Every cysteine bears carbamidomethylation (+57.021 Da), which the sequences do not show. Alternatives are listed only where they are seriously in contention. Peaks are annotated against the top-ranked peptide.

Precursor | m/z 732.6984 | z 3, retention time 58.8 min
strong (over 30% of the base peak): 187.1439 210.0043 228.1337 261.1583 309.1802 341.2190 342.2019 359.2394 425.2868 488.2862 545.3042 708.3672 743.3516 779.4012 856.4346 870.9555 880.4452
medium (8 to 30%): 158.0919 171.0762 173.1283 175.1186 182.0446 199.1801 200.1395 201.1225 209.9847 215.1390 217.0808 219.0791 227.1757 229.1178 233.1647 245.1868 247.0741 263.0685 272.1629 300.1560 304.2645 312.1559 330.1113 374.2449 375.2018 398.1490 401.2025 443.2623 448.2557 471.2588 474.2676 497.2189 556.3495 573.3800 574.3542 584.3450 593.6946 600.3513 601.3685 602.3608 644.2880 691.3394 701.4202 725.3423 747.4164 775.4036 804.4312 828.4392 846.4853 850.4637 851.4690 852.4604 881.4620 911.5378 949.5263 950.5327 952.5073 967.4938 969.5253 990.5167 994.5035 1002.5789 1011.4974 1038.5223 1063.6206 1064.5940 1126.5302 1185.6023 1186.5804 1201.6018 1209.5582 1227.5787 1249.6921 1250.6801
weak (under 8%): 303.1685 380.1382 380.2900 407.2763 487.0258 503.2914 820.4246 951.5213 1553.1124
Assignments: 175.1186 = y1 +R | 359.2394 = y3 +AL | 474.2676 = y4 +D | 545.3042 = y5 +A | 708.3672 = y6 +Y | 779.4012 = y7 +A | 880.4452 = y8 +T | 1011.4974 = y9 +M | 1126.5302 = y10 +D | 1227.5787 = y11 +T | 398.1490 = b3 +EMH | 497.2189 = b4 +V | 644.2880 = b5 +F | 743.3516 = b6 +V | 856.4346 = b7 +I | 969.5253 = b8 +L | 1185.6023 = b10 +TD | 158.0919 = y1-NH3 | 691.3394 = y6-NH3 | 1209.5582 = y11-H2O | 380.1382 = b3-H2O | 725.3423 = b6-H2O | 951.5213 = b8-H2O | 828.4392 = a7 | 300.1560 = internal DAL
Putative IDs: {"EMHVFVILTDMTAYADALR": "firm"}
Modified residues: none
Chemical formula: C98H154N24O29S2
Monoisotopic mass: 2195.0755 Da
Share of listed intensity explained: 35%
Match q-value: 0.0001
Source protein: Vacuolar proton pump subunit B (TGGT1_219800, A0A125YPJ0)
Location: 272-290
Measured neutral mass: 2195.073 Da
Residues whose order the peaks leave open: E1-H3, A17-L18

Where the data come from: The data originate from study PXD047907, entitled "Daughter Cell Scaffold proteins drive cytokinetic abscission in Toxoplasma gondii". In terms of species, the sample is from Toxoplasma gondii GT1. Protease for the digest: trypsin. Instrument of acquisition: Q Exactive.